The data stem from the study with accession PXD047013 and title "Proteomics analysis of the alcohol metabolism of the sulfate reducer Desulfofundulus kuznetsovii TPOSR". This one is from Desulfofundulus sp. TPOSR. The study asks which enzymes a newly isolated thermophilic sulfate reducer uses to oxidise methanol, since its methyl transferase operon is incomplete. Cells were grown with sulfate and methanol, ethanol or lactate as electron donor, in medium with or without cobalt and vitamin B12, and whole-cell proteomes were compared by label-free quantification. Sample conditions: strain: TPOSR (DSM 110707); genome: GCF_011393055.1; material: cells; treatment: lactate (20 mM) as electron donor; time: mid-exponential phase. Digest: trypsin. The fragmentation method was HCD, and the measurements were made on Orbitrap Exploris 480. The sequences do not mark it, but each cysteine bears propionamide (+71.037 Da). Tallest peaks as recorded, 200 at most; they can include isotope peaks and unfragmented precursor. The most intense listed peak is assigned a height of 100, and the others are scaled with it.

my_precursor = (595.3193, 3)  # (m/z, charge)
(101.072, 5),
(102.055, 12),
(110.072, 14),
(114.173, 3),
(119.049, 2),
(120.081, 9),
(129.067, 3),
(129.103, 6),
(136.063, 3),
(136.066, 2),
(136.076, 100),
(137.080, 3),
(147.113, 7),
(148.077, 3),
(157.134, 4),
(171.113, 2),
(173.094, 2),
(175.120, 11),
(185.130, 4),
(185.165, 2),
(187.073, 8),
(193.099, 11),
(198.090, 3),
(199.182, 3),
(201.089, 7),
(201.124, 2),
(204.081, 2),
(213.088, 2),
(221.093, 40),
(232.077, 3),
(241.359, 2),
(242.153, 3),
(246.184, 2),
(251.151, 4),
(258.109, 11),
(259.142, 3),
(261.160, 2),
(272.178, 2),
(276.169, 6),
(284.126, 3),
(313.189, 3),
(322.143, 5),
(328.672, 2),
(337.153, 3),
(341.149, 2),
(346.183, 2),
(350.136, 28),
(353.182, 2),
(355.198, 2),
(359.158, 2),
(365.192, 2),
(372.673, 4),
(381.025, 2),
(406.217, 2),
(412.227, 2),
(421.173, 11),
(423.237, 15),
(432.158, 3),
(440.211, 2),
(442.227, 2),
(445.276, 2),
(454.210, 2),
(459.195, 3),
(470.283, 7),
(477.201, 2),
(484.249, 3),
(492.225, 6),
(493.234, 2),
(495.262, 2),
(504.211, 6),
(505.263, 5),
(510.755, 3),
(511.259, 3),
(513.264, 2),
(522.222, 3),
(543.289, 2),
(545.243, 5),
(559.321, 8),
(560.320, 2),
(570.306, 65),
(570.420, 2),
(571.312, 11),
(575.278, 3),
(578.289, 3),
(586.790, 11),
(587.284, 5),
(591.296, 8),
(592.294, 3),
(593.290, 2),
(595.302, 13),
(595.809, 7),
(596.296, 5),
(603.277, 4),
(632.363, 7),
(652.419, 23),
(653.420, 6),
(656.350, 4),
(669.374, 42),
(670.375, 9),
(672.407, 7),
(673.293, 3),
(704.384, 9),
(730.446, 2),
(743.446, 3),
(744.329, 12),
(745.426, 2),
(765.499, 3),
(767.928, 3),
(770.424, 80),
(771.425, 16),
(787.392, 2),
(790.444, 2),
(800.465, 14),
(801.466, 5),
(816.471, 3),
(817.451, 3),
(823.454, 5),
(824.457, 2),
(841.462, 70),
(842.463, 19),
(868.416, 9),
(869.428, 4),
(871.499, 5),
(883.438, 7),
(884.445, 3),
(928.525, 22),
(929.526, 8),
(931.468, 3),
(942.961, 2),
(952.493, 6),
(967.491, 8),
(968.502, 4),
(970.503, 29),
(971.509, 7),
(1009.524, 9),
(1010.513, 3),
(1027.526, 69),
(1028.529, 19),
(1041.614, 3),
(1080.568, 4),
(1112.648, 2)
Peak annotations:
m/z 175.120: y1
m/z 492.225: y4
m/z 591.296: y5
m/z 704.384: y6
m/z 817.451: y7
m/z 656.350: b6
m/z 328.672: b6^2+
m/z 868.416: b8
m/z 967.491: b9
m/z 484.249: b9^2+
m/z 1080.568: b10
m/z 102.055: imm. E
m/z 592.294: y5 iso1
m/z 968.502: b9 iso1
Matches: {"AALREDPDVILVGEMR": "good, 90%"}
Modifications: none
Elemental formula: C76H130N22O25S
Monoisotopic mass: 1782.9298 Da
Mass error: +3.5 ppm
Bonds covered: 7 of 15
Stretches of unproven order: A1-D6, P7-D8, G13-M15